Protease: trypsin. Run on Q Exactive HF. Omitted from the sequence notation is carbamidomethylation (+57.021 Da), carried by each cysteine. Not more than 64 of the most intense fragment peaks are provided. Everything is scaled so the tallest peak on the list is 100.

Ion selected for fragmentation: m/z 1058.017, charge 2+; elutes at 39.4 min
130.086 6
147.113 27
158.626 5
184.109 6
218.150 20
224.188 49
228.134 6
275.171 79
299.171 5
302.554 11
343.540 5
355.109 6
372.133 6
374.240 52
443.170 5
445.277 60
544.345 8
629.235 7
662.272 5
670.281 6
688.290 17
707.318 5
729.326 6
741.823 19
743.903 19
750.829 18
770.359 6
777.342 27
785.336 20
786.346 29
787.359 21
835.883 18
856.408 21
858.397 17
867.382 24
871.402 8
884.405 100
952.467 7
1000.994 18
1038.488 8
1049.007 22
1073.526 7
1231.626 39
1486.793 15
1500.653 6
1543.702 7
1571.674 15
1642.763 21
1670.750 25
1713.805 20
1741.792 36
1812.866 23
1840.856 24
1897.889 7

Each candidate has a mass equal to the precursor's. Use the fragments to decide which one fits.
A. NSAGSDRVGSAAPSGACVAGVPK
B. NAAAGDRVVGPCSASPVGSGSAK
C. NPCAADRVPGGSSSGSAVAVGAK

Answer C: NPCAADRVPGGSSSGSAVAVGAK. Tally of matched b and y ions: 5 for A, 5 for B and 27 for C.

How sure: 0.99
Labelled peaks: y_1 +K (147.11), y_2 +A (218.15), y_3 +G (275.17), y_4 +V (374.24), y_5 +A (445.28), y_6 +V (544.35), y_15 (1231.63), y_17 +RV (1486.79), y_17^2 (743.90), y_21^2 (952.47), y_22^2 +P (1000.99), b_3 +NPC (372.13), b_4 +A (443.17), b_6 +AD (629.24), b_7 +R (785.34), b_8 +V (884.41), b_15^2 (707.32), b_16 +S (1500.65), b_16^2 (750.83), b_17 +A (1571.67), b_17^2 (786.35), b_18 +V (1670.75), b_18^2 (835.88), b_19 +A (1741.79), b_19^2 (871.40), b_20 +V (1840.86), b_21 +G (1897.89), y_1-NH3 (130.09), b_3-NH3 (355.11), b_8-NH3 (867.38), b_14-NH3^2 (670.28), b_16-H2O^2 (741.82), b_17-H2O^2 (777.34), a_2 (184.11), a_8 (856.41), a_18 (1642.76), a_19 (1713.81), a_20 (1812.87), precursor-H2O^2 (1049.01), int AVG (228.13), int AVGA (299.17)